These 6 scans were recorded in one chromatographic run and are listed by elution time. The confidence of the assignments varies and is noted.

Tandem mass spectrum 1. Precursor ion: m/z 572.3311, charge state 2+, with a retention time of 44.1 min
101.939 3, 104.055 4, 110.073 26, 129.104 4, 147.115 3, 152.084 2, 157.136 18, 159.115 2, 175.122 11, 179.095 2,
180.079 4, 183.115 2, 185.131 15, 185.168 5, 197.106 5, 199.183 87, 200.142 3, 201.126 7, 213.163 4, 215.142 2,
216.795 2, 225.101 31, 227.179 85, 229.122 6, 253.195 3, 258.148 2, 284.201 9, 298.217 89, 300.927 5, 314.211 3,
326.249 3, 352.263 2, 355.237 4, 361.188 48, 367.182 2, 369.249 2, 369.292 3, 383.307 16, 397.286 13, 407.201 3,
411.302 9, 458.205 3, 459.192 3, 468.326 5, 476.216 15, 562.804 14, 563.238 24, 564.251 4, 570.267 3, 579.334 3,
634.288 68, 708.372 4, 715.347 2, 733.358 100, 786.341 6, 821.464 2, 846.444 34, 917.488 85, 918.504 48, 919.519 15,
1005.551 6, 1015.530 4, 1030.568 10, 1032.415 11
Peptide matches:
- ILAIVASN(deam)GER [very strong]
Precursor mass error: +15.8 ppm
Share of listed intensity explained: 72%
Order not fixed by the main ion series: A6-S7, G9-E10
Annotation: y1 = 175.122 | y3 = 361.188 | y4 = 476.216 | y6 = 634.288 | y7 = 733.358 | y7^2 = 367.182 | y8 = 846.444 | y9 = 917.488 | y10 = 1030.568 | b2 = 227.179 | b3 = 298.217 | b4 = 411.302 | y4-H2O = 458.205 | y4-NH3 = 459.192 | y7-H2O = 715.347 | a2 = 199.183 | a4 = 383.307 | int. LA-CO = 157.136 | int. LA = 185.131 | int. IV-CO = 185.168 | int. IV = 213.163 | int. VAS = 258.148 | int. AIV = 284.201 | int. AIVA = 355.237 | int. LAIV = 397.286

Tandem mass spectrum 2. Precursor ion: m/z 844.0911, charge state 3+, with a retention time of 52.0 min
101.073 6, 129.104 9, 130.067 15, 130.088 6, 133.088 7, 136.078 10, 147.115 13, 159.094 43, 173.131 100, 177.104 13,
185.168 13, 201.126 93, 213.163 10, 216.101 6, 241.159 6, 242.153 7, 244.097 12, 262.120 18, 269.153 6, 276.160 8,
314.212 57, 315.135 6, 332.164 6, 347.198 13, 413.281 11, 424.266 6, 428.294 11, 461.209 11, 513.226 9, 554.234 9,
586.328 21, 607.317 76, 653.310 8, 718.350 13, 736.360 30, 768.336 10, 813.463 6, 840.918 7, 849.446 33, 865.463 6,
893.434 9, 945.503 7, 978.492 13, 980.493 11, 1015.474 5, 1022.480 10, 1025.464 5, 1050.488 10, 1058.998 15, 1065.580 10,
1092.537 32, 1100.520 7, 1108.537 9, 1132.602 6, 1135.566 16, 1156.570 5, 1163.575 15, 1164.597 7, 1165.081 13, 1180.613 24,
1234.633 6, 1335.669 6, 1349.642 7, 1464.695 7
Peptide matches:
- TVLVSGGGHSAVDWANEIEPYAEK via the M+1 peak [very strong]
Share of listed intensity explained: 74%
Order not fixed by the main ion series: T1-V2, G6-V12, P20-Y21
Annotation: y1 = 147.115 | y2 = 276.160 | y3 = 347.198 | y5 = 607.317 | y6 = 736.360 | y7 = 849.446 | y8 = 978.492 | y9 = 1092.537 | y10 = 1163.575 | y12 = 1464.695 | y19^2 = 1015.474 | y20^2 = 1058.998 | y21^2 = 1108.537 | y22^2 = 1165.081 | b2 = 201.126 | b3 = 314.212 | b4 = 413.281 | b12 = 1065.580 | b13 = 1180.613 | b17^2 = 840.918 | y1-H2O = 129.104 | y1-NH3 = 130.088 | y6-H2O = 718.350 | y20-NH3^2 = 1050.488 | y22-NH3^2 = 1156.570 | a2 = 173.131 | int. VL-CO = 185.168 | int. VL = 213.163 | int. NE-CO = 216.101 | int. NE = 244.097 | int. ANE = 315.135 | int. PYA = 332.164 | int. EPYA = 461.209 | imm. Y = 136.078 | imm. W = 159.094

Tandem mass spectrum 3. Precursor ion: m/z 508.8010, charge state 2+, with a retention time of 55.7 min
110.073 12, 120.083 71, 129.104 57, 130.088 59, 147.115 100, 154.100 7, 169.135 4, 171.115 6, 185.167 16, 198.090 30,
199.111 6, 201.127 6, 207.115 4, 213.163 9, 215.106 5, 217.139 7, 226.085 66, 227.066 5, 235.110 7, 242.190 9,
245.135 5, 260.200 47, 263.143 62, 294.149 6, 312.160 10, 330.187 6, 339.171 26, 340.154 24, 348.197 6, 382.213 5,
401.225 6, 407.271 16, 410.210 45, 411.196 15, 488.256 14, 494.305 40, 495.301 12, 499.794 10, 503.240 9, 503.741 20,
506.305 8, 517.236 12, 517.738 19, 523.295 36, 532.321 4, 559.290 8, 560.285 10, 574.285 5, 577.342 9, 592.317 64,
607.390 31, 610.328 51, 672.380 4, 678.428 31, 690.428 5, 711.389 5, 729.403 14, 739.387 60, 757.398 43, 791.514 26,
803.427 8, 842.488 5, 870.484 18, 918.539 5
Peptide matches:
- QD(-h2o)LALSFLK [strong]
Precursor mass error: +16.9 ppm
Share of listed intensity explained: 74%
Order not fixed by the main ion series: Q1-D2
Annotation: y1 = 147.115 | y2 = 260.200 | y3 = 407.271 | y4 = 494.305 | y5 = 607.390 | y6 = 678.428 | y7 = 791.514 | b2 = 226.085 | b3 = 339.171 | b4 = 410.210 | b5 = 523.295 | b6 = 610.328 | b7 = 757.398 | b8 = 870.484 | y1-H2O = 129.104 | y1-NH3 = 130.088 | y2-H2O = 242.190 | b6-H2O = 592.317 | b7-H2O = 739.387 | a2 = 198.090 | a4 = 382.213 | a5 = 495.301 | a7 = 729.403 | a8 = 842.488 | precursor-H2O^2 = 499.794 | int. LS = 201.127 | int. SF-CO = 207.115 | int. SF = 235.110 | int. LSF-H2O = 330.187 | int. LSF = 348.197 | imm. F = 120.083

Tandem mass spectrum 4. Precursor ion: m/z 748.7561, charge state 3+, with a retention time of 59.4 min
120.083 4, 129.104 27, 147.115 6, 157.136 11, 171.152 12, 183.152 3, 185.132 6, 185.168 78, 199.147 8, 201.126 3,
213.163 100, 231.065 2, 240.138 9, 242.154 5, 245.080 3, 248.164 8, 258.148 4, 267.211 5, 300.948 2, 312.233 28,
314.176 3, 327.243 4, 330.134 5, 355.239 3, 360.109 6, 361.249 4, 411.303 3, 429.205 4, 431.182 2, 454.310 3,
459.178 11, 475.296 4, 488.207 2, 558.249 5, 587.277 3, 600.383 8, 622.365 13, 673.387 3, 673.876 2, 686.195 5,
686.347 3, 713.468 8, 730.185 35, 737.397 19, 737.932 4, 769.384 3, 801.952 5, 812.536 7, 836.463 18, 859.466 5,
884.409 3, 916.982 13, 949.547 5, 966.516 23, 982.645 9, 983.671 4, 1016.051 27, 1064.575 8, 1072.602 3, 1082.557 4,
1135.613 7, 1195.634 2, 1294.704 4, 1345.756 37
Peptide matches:
- VLVVDDEKPIADIVDFNLTK via the M+1 peak [very strong]
Share of listed intensity explained: 80%
Order not fixed by the main ion series: E7-K8, P9-I10
Annotation: y1 = 147.115 | y2 = 248.164 | y3 = 361.249 | y4 = 475.296 | y5 = 622.365 | y6 = 737.397 | y7 = 836.463 | y8 = 949.547 | y9 = 1064.575 | y10 = 1135.613 | y12 = 1345.756 | y12^2 = 673.387 | y14^2 = 801.952 | y15^2 = 859.466 | y16^2 = 916.982 | y17^2 = 966.516 | y18^2 = 1016.051 | y19^2 = 1072.602 | b2 = 213.163 | b3 = 312.233 | b4 = 411.303 | b12 = 1294.704 | y1-H2O = 129.104 | a2 = 185.168 | int. IA-CO = 157.136 | int. VV-CO = 171.152 | int. IA = 185.132 | int. VV = 199.147 | int. DD = 231.065 | int. EK-H2O = 240.138 | int. DE = 245.080 | int. EK = 258.148 | int. VVD = 314.176 | int. VDD = 330.134 | int. DDE = 360.109 | int. VVDD = 429.205 | int. VDDE = 459.178 | int. DDEK = 488.207 | imm. F = 120.083

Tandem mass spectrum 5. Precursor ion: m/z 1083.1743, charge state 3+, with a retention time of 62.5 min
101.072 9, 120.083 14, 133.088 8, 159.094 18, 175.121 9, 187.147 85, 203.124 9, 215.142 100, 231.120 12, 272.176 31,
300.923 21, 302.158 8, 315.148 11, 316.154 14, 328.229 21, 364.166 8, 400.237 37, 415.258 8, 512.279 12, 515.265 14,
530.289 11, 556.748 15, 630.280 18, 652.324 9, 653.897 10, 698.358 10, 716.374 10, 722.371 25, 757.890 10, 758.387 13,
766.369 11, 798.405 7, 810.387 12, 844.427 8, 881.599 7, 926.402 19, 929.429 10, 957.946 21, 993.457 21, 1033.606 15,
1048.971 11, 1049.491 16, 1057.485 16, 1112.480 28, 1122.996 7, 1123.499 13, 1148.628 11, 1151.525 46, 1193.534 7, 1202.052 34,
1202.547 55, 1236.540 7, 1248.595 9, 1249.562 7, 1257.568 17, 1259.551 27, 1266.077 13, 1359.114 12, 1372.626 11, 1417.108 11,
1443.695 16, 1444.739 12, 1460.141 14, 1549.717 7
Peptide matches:
- TLLSDWQTGMQAGGGWNALFWC(cam)NHDQPR via the M+1 peak [very strong]
Share of listed intensity explained: 78%
Order not fixed by the main ion series: T1-L2, G14-N17
Annotation: y1 = 175.121 | y2 = 272.176 | y3 = 400.237 | y4 = 515.265 | y5 = 652.324 | y6 = 766.369 | y7 = 926.402 | y8 = 1112.480 | y8^2 = 556.748 | y9 = 1259.551 | y9^2 = 630.280 | y10 = 1372.626 | y11 = 1443.695 | y15^2 = 929.429 | y16^2 = 957.946 | y17^2 = 993.457 | y18^2 = 1057.485 | y19^2 = 1122.996 | y20^2 = 1151.525 | y21^2 = 1202.052 | y22^2 = 1266.077 | y23^2 = 1359.114 | y25^2 = 1460.141 | b2 = 215.142 | b3 = 328.229 | b4 = 415.258 | b5 = 530.289 | b6 = 716.374 | b7 = 844.427 | y18-NH3^2 = 1048.971 | y21-NH3^2 = 1193.534 | y22-NH3^2 = 1257.568 | b5-H2O = 512.279 | b6-H2O = 698.358 | a2 = 187.147 | int. WQ = 315.148 | int. LSD = 316.154 | imm. Q = 101.072 | imm. F = 120.083 | imm. W = 159.094 | y19^2 isotope = 1123.499 | y21^2 isotope = 1202.547

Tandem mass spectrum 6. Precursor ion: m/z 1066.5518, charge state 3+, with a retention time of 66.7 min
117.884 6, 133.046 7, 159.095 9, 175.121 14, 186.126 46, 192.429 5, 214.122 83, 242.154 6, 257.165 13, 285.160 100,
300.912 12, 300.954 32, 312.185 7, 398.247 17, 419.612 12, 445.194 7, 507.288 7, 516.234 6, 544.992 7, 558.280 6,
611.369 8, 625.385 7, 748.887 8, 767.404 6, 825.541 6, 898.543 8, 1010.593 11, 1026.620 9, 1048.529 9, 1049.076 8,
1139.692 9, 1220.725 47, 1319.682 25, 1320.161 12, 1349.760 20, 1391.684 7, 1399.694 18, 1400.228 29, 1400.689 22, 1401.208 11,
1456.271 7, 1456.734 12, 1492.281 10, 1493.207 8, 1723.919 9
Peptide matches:
- NVAIC(cam)GGGDSAVDWALM(ox)LEPIAQSVSLIHR via the M+2 peak [moderate]
- NVAIC(cam)GGGDSAVDW(ox)ALMLEPIAQSVSLIHR via the M+2 peak [very weak]
Annotation, assuming the first: y1 = 175.121 | y2 = 312.185 | y5 = 625.385 | y9 = 1010.593 | y11 = 1220.725 | y12 = 1349.760 | y25^2 = 1319.682 | y26^2 = 1399.694 | b2 = 214.122 | b3 = 285.160 | b4 = 398.247 | b5 = 558.280 | a2 = 186.126 | a3 = 257.165 | imm. C(cam) = 133.046 | imm. W = 159.095

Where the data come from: Sample conditions: material: bacterial cells; medium: meat simulation medium; time: exponential growth phase. The peptides result from digestion with trypsin. MS/MS on Q Exactive HF-X, fragmentation by HCD.